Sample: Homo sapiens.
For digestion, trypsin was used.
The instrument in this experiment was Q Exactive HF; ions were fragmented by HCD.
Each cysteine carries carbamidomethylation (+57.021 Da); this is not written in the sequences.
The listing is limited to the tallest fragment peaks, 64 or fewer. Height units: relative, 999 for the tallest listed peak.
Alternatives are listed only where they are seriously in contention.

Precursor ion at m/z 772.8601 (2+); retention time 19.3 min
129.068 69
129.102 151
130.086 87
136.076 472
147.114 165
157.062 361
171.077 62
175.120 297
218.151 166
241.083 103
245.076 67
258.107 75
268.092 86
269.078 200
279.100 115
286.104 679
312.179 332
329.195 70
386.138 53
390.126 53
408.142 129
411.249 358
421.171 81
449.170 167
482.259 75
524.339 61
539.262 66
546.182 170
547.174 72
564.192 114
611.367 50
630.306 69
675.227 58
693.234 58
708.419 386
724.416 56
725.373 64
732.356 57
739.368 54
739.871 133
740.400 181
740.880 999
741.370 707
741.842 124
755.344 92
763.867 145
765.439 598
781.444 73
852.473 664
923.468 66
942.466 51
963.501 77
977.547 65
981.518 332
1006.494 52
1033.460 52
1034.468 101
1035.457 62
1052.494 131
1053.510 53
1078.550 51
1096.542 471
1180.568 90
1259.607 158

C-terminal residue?
It is arginine (R).

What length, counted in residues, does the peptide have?
13 residues.

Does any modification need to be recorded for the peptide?
Yes, the peptide has formylation on the N-terminus.

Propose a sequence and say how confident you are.
1. (+27.99)-QEYDESGPSIVHR (prob. 85%)

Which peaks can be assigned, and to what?
129.068 (a1), 136.076 (immonium Y), 157.062 (b1), 175.120 (y1), 245.076 (internal DE), 258.107 (a2), 268.092 (b2-18), 269.078 (b2-17), 279.100 (internal YD), 286.104 (b2), 312.179 (y2), 408.142 (internal EYD), 411.249 (y3), 421.171 (a3), 449.170 (b3), 482.259 (y9-18^2), 524.339 (y4), 546.182 (b4-18), 547.174 (b4-17), 564.192 (b4), 611.367 (y5), 630.306 (y11^2), 675.227 (b5-18), 693.234 (b5), 708.419 (y6), 765.439 (y7), 852.473 (y8), 963.501 (y9-18), 981.518 (y9), 1096.542 (y10), 1259.607 (y11)

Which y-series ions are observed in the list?
y1, y2, y3, y4, y5, y6, y7, y8, y9, y10 and y11.

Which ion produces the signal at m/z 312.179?
The peak at m/z 312.179 is the ion y2, which here means the last 2 residues (HR), charge 1+.